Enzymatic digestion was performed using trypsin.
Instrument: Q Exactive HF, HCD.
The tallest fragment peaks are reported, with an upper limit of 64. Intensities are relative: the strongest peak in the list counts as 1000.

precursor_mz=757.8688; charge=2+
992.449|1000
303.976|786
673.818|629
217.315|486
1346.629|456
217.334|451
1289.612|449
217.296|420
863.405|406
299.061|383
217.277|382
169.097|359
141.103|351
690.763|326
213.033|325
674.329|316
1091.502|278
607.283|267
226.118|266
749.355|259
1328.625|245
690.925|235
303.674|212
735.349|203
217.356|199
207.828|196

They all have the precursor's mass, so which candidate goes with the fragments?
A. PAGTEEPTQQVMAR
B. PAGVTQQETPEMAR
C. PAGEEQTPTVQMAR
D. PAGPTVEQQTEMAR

Option: D; peptide: PAGPTVEQQTEMAR. Ion matches (b and y): 5 for A, 5 for B, 5 for C and 10 for D.

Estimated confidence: very high
Assigned peaks: 607.283 -> y5+, 735.349 -> y6+, 863.405 -> y7+, 992.449 -> y8+, 1091.502 -> y9+, 1289.612 -> y11+, 1346.629 -> y12+, 673.818 -> y12++, 169.097 -> b2+, 226.118 -> b3+, 1328.625 -> y12-H2O+, 141.103 -> a2+, 749.355 -> prec-NH3++